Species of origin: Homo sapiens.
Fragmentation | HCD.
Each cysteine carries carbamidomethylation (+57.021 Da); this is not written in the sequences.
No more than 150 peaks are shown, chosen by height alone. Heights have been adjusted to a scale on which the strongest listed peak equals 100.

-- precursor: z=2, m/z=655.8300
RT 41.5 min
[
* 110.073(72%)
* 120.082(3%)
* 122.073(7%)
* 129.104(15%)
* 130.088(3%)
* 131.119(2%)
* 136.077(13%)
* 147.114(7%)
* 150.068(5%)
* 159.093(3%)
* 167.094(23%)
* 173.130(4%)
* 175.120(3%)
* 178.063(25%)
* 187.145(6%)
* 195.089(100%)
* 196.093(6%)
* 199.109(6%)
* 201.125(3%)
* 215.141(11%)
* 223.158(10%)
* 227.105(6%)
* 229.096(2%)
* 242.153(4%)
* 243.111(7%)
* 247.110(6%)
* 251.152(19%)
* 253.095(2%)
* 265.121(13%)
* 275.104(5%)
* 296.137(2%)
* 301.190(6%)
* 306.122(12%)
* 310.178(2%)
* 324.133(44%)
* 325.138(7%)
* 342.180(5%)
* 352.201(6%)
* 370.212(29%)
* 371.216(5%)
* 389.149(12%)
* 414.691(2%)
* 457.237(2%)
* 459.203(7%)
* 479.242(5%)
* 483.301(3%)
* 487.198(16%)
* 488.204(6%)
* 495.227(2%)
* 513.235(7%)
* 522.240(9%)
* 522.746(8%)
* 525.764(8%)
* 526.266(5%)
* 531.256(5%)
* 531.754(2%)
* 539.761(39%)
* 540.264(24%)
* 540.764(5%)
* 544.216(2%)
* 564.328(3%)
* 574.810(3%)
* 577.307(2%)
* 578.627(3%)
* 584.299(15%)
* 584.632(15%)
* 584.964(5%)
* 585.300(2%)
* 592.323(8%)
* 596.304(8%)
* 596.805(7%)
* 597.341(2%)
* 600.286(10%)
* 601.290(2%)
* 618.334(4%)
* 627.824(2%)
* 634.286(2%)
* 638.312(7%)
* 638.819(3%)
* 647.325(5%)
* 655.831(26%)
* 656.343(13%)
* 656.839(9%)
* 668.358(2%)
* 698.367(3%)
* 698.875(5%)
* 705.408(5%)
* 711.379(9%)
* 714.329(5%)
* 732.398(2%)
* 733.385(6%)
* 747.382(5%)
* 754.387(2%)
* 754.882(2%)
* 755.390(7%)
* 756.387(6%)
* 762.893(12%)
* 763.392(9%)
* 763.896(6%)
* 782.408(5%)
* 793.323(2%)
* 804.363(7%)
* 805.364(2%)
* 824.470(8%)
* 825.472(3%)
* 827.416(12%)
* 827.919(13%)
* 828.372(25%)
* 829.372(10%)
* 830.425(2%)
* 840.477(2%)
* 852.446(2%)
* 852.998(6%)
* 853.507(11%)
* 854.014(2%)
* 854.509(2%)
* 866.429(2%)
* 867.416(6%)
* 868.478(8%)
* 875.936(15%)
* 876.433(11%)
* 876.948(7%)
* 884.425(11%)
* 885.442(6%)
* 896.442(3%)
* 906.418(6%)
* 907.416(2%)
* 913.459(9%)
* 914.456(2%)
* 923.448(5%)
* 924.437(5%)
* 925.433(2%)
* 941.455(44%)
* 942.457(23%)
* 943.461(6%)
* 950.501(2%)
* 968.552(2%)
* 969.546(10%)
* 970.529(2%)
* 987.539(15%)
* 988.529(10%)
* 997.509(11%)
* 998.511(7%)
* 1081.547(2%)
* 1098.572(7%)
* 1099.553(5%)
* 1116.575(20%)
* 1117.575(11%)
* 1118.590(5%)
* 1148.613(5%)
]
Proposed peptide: GHEYINNIHLT 99%
Modifications: none
Elemental formula: C58H87N17O18
Calculated monoisotopic mass: 1309.6415 Da
Precursor error: +3.0 ppm
Bonds covered: 9 of 10
Organism: Homo sapiens
Stretches of unproven order: G1-H2
Marked peaks: b2+ = 195.089; imm H = 110.073; b3+ = 324.133; b8+ = 941.455; b9++ = 539.761; y3+ = 370.212; precursor++ = 655.831; b7+ = 828.372; b9++ isotope = 540.264; a2+ = 167.094; b8+ isotope = 942.457; y9+ = 1116.575; internal IH = 251.152; b4+ = 487.198; y8+ = 987.539; imm Y = 136.077; b3-H2O+ = 306.122; y9+ isotope = 1117.575; y2-H2O+ = 215.141; b7+ isotope = 829.372; b5+ = 600.286; internal IH-CO = 223.158; a8+ = 913.459; y6+ = 711.379; y7+ = 824.470; b10++ = 596.304; b10++ isotope = 596.805; y9-H2O+ = 1098.572; a4+ = 459.203; b3+ isotope = 325.138; b2+ isotope = 196.093; b8+ 2nd isotope = 943.461; y3-H2O+ = 352.201; b4+ isotope = 488.204; b9++ 2nd isotope = 540.764; b6+ = 714.329; y3+ isotope = 371.216; precursor-NH3++ = 647.325; b8-NH3+ = 924.437; b8-H2O+ = 923.448; internal INN = 342.180; internal NNIH = 479.242; y9-NH3+ = 1099.553; y4+ = 483.301; y7+ isotope = 825.472; a8+ isotope = 914.456; b5+ isotope = 601.290; b8-NH3+ isotope = 925.433; a3+ = 296.137; internal NN = 229.096; y5+ = 597.341; b7++ = 414.691